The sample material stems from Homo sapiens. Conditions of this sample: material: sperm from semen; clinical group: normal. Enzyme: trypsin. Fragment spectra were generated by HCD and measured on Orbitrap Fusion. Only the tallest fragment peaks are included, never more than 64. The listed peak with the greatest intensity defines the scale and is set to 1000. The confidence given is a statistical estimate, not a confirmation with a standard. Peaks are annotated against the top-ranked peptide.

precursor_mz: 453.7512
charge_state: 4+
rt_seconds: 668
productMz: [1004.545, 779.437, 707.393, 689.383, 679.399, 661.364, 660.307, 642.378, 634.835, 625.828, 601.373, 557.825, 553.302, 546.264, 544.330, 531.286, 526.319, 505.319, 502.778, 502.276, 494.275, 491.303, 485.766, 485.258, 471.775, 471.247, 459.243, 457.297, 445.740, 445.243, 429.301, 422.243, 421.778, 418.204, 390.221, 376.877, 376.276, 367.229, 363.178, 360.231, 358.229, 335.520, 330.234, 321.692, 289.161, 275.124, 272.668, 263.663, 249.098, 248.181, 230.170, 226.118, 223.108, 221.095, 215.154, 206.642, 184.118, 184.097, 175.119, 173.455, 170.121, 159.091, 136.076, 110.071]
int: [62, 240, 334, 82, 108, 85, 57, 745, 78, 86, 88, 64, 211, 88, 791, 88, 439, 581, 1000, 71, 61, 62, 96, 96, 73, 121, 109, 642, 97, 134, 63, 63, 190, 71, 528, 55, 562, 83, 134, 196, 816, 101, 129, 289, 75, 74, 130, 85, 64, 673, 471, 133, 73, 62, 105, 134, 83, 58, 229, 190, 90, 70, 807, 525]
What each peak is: 376.28 y(1); 505.32 y(2); 642.38 y(3); 321.69 y(3)^2; 779.44 y(4); 390.22 y(4)^2; 1004.55 y(6); 502.78 y(6)^2; 335.52 y(6)^3; 553.30 y(7)^2; 634.84 y(8)^2; 358.23 b(1); 457.30 b(2); 544.33 b(3); 707.39 b(4); 445.24 y(5)-18^2; 445.74 y(5)-17^2; 625.83 y(8)-18^2; 526.32 b(3)-18; 689.38 b(4)-18; 330.23 a(1); 429.30 a(2); 679.40 a(4); 226.12 int(PQ); 275.12 int(HH); 363.18 int(PQH); 110.07 H immonium; 136.08 Y immonium; 230.17 cleaved tag
Match: [TMT6plex]-QVSYTPQHHEK[TMT6plex]
Confidence: 0.99
Modifications: a TMT 6/10/11-plex tag on the N-terminus and a TMT 6/10/11-plex tag on K11; Molecular formula: C75[13C]8H128N20[15N]2O23; Monoisotopic mass: 1810.9732 Da; Share of listed intensity explained: 72%; Cleavages seen: 9 of 10; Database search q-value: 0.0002; Organism: Homo sapiens; Observed mass: 1810.976 Da; Order not shown by the fragments: P6-Q7